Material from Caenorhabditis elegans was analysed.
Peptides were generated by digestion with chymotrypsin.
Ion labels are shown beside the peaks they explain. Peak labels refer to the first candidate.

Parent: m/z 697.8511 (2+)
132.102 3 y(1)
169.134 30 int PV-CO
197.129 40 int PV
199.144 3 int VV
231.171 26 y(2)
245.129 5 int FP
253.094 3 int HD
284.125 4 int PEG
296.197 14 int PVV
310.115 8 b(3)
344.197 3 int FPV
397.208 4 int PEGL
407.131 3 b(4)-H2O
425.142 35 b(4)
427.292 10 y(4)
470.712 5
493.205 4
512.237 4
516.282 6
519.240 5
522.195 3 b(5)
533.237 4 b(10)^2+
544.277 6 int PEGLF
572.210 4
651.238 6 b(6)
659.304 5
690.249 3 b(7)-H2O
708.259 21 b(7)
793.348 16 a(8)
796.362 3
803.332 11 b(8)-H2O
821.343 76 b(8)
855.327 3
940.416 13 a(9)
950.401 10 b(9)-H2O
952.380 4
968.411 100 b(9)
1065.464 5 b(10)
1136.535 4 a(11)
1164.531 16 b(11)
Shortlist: {"DGHDPEGLFPVVL": "99%"}
Modified residues: none; Calculated monoisotopic mass: 1393.6878 Da; Precursor mass error: -0.1 ppm; Cleavages seen: 10 of 12; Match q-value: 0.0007